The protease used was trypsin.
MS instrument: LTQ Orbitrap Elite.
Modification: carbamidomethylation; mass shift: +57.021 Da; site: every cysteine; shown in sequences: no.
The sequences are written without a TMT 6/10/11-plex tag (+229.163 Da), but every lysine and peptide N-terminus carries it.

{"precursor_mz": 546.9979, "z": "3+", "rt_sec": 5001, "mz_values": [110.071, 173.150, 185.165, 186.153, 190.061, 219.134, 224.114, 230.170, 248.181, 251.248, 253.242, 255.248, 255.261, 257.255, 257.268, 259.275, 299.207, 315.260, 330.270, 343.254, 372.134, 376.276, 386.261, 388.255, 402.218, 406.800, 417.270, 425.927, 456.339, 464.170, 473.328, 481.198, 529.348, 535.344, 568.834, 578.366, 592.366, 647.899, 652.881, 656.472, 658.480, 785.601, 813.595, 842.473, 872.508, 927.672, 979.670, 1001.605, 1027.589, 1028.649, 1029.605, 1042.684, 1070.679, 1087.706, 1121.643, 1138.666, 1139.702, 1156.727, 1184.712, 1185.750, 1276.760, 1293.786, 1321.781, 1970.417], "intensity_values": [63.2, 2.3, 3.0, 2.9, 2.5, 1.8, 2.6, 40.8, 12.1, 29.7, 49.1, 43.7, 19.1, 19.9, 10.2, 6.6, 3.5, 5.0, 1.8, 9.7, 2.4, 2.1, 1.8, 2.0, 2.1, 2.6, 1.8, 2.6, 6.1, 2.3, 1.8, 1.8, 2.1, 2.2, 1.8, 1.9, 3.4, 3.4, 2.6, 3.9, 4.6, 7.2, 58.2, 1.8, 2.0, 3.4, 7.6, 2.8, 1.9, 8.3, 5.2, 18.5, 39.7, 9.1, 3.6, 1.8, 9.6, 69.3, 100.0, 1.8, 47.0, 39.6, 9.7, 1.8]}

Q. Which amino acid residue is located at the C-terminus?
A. It is serine (S).

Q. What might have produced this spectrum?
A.
  IIKPCNHVLS | high

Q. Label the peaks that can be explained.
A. 110.071 is imm(H), 219.134 is y(2), 230.170 is whole tag, 315.260 is a(1), 343.254 is b(1), 372.134 is int. PCN, 456.339 is b(2), 652.881 is b(7)-17(2+), 785.601 is a(3), 813.595 is b(3), 1042.684 is a(5), 1070.679 is b(5), 1156.727 is a(6), 1184.712 is b(6), 1293.786 is a(7), 1321.781 is b(7)